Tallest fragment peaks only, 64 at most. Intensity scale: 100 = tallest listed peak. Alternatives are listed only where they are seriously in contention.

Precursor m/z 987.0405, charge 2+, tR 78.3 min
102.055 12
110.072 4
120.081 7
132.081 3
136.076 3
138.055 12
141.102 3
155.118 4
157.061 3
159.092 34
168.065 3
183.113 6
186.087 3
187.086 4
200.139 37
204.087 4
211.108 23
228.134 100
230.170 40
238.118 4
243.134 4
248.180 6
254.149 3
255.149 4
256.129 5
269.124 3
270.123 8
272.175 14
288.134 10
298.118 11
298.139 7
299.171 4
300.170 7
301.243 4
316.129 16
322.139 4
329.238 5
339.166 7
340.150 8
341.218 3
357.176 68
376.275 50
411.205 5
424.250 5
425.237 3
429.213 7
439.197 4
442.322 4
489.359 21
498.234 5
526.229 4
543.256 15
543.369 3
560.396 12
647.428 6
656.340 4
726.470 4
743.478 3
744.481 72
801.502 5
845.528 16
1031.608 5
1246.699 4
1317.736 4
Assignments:
y_1+ +K[TMT6plex]: 376.275
y_2+ +L: 489.359
y_3+ +A: 560.396
y_4+ +S: 647.428
y_5+ +P: 744.481
y_6+ +T: 845.528
y_7+ +W: 1031.608
y_10+ +GGT: 1246.699
y_11+ +A: 1317.736
b_2+ +NL: 228.134
b_3+ +E: 357.176
b_4+ +W: 543.256
b_5+ +I: 656.340
y_3-NH3+: 543.369
y_5-H2O+: 726.470
b_2-NH3+: 211.108
b_3-H2O+: 339.166
b_3-NH3+: 340.150
b_4-NH3+: 526.229
a_2+: 200.139
internal-AGG: 186.087
internal-PSA-H2O: 238.118
internal-LE: 243.134
internal-PSA: 256.129
internal-TW-H2O: 270.123
internal-WI-CO: 272.175
internal-TW: 288.134
internal-EW-H2O: 298.118
internal-IAGG: 299.171
internal-WI: 300.170
internal-EW: 316.129
internal-LEW-H2O: 411.205
internal-LEW: 429.213
imm E: 102.055
imm W: 159.092
whole tag: 230.170
Interpretation: NLEWIAGGTWTPSALK[TMT6plex]
Reliability: confident, 99%
PTMs: a TMT 6/10/11-plex tag on K16 | Formula: C89[13C]4H142N21[15N]O25 | Monoisotopic mass: 1972.0621 Da | Precursor error: +2.2 ppm | Share of listed intensity explained: 84% | Observed mass: 1972.066 Da | Order not fixed by the main ion series: N1-L2, G7-T9

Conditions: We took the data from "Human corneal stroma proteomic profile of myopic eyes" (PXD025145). The sample was taken from Homo sapiens. Recorded for this sample: run type: fraction series; material: corneal stroma tissue (surgical lenticule); clinical group: myopia; tmt channels: low myopia (3 pools) and high myopia (3 pools); fraction: fraction 14. The proteins had been digested by trypsin. The fragmentation method was HCD, and the measurements were made on Q Exactive.